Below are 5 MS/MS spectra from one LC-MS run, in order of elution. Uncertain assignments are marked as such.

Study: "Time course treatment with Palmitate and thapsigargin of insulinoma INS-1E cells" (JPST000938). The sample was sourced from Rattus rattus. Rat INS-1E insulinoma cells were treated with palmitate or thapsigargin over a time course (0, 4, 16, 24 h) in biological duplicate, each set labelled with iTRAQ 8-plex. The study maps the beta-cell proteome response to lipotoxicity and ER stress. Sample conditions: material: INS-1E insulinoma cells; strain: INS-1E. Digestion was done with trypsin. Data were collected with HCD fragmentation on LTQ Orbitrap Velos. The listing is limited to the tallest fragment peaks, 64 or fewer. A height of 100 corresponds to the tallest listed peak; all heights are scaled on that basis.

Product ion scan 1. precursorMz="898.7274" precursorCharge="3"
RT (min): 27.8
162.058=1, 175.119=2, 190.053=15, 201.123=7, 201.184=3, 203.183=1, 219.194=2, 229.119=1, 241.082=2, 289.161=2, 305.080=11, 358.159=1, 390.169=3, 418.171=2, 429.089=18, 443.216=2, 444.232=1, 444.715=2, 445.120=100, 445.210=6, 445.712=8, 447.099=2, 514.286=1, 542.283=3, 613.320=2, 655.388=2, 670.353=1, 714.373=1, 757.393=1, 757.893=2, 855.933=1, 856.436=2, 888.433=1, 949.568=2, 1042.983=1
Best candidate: [+42.0106]-M[+15.9949]DIEDEENM[+15.9949]SSSSTDVK[+304.2054]ENR
Probability correct: 90%
Could also be: none close
Mods: acetylation on the N-terminus, oxidation on M1, oxidation on M9 and an iTRAQ 8-plex tag on K17
Molecular formula: C98[13C]7H172N29[15N]O48S2
Intensity explained: 19%
Cleavages seen: 7 of 19
Peaks accounted for: a1 (162.058), y1 (175.119), b1 (190.053), b2-CH4SO (241.082), y2 (289.161), b2 (305.080), a3 (390.169), y9++ (670.353), y11++ (757.393), y11++ 13C (757.893), y5 (949.568)

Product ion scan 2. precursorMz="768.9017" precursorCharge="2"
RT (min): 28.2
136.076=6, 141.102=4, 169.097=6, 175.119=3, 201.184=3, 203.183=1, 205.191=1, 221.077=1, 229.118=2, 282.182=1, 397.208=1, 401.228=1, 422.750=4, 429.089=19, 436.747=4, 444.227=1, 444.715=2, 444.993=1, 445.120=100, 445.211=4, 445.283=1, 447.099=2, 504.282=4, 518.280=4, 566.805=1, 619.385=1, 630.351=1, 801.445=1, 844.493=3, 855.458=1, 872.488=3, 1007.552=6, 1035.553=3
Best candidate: no reliable match

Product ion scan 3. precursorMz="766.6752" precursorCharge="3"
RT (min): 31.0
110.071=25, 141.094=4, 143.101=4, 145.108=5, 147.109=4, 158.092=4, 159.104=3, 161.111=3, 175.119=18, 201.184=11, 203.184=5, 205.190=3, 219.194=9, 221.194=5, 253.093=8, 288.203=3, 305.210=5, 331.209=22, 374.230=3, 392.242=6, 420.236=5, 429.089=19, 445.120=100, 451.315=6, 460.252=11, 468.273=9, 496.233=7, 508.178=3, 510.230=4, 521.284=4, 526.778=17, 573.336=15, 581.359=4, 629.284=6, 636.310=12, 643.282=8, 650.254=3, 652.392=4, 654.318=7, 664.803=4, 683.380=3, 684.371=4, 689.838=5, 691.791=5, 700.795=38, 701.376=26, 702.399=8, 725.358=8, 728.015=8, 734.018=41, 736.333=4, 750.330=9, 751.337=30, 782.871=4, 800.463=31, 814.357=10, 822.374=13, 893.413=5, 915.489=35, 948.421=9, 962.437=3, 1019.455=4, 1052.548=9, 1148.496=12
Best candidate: unassigned

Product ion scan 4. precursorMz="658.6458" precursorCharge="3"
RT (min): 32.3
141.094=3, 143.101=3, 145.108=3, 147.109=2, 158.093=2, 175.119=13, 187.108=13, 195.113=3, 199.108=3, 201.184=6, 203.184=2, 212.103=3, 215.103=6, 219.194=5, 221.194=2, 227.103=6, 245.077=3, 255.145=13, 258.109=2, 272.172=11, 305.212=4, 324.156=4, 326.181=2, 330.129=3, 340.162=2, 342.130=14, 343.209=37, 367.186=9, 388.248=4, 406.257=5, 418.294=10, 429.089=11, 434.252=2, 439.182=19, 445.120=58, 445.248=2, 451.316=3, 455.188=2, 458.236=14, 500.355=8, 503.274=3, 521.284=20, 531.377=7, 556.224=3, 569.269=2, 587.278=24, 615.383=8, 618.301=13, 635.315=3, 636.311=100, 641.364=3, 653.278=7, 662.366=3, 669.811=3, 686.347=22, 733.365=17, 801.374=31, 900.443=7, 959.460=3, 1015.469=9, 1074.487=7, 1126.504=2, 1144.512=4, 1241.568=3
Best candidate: [+304.2054]-TDDPPEDVDVEDAPR
Probability correct: 99%
Could also be: none close
Mods: an iTRAQ 8-plex tag on the N-terminus
Molecular formula: C75[13C]7H128N21[15N]O34
Intensity explained: 73%
Cleavages seen: 14 of 14
Peaks accounted for: y1-NH3 (158.093), y1 (175.119), internal DV-CO (187.108), internal PP (195.113), internal PE-CO (199.108), internal DV (215.103), internal PE (227.103), internal ED (245.077), y2-NH3 (255.145), y2 (272.172), tag ion (305.212), internal PPE (324.156), y3-NH3 (326.181), internal DVD (330.129), internal PED (342.130), y3 (343.209), b1 (406.257), internal DPPE (439.182), y4 (458.236), b2-H2O (503.274), b2 (521.284), internal PEDVD (556.224), y5-H2O (569.269), y5 (587.278), b3-H2O (618.301), b3 (636.311), internal PPEDVD (653.278), y12++ (669.811), y6 (686.347), b4 (733.365), y7 (801.374), y8 (900.443), b6 (959.460), y9 (1015.469), b7 (1074.487), y10-H2O (1126.504), y10 (1144.512), y11 (1241.568)

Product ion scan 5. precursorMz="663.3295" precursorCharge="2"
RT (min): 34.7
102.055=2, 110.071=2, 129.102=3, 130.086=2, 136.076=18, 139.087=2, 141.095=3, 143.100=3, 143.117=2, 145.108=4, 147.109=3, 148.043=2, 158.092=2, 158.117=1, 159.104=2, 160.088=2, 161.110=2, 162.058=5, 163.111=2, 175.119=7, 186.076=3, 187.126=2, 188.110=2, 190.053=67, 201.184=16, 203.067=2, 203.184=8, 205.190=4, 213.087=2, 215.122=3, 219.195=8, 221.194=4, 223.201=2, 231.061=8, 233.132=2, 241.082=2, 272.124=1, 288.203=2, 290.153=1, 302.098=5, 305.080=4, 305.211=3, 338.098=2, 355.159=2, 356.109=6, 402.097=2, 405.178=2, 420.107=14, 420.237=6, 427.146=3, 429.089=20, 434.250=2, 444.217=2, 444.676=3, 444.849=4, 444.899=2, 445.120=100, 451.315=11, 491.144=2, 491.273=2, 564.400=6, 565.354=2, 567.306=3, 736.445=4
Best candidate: [+42.0106]-M[+15.9949]DDAVGDLK[+304.2054]
Probability correct: 90%
Could also be: none close
Mods: acetylation on the N-terminus, oxidation on M1 and an iTRAQ 8-plex tag on K9
Molecular formula: C48[13C]7H92N13[15N]O21S
Intensity explained: 32%
Cleavages seen: 7 of 8
Peaks accounted for: a1 (162.058), b1 (190.053), b2-CH4SO (241.082), internal VGD (272.124), internal DDA (302.098), b2 (305.080), tag ion (305.211), b3-CH4SO (356.109), b3-H2O (402.097), b3 (420.107), b4-CH4SO (427.146), y1 (451.315), b4 (491.144), y2 (564.400), y4 (736.445)